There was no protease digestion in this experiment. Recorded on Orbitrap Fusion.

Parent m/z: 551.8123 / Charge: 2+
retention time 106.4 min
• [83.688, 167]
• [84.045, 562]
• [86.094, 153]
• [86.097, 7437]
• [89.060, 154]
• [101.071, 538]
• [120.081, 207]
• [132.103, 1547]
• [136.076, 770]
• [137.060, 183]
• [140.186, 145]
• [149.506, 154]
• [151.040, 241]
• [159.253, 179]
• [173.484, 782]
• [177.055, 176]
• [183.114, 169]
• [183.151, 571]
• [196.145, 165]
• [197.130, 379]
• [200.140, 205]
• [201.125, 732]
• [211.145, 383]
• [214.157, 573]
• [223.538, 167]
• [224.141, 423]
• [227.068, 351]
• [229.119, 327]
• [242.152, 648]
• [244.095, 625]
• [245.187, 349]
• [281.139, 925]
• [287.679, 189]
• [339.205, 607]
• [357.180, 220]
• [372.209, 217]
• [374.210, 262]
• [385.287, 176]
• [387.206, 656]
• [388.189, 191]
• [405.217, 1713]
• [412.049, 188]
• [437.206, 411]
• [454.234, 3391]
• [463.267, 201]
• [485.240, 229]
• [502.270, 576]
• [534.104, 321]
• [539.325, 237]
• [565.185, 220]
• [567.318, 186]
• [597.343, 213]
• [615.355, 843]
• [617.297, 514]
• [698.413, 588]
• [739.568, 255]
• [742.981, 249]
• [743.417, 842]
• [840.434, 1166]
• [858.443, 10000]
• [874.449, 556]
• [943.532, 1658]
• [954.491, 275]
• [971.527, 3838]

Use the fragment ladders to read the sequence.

Taking the precursor at m/z 551.8123 with its charge of 2+, we get a neutral mass of 1101.610 Da.

The y ions, taken from the C-terminus, build up from water plus a proton (19.018):
y1 132.103: +113.085 = L/I
y2 245.187: +113.084 = L/I
y 698.413: +453.226 = a gap (residues unknown)
Taking the last y ion from MH+ leaves 404.20 = a gap (residues unknown)

In the b series, reading runs from the N-terminus and begins at a proton (1.007):
b2 242.152: +241.145 = maybe L/I + Q; order not shown
b3 405.217: +163.065 = Y
b4 502.270: +97.053 = P
b5 615.355: +113.085 = L/I
b6 743.417: +128.062 = Q
b7 858.443: +115.026 = D
b8 971.527: +113.084 = L/I
How far from the last b ion to MH+ minus water? 113.08 = L/I

Partial sequence: [gap 241.145]YPLQDLL. I and L are not distinguished.

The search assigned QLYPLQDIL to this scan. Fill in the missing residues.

241.145 = QL (calculated 241.143)
Whole peptide: calculated 1101.607 Da, measured 1101.610.

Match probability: 99%
Peak annotations:
858.44 b7
86.10 Imm-L/I
971.53 b8
454.23 internal PLQD
405.22 b3
943.53 a8
132.10 y1
840.43 b7-H2O
615.36 b5
743.42 b6
136.08 Imm-Y
201.13 internal DI-CO
387.21 b3-H2O
242.15 b2
244.10 internal QD
339.21 internal PLQ
698.41 y6
502.27 b4
214.16 a2
183.15 internal PL-CO
84.05 Imm-Q-NH3
101.07 a1
224.14 b2-H2O
211.15 internal PL
245.19 y2
229.12 internal DI
374.21 internal LYP
485.24 b4-NH3
357.18 internal LQD
597.34 b5-H2O
388.19 b3-NH3
567.32 internal PLQDI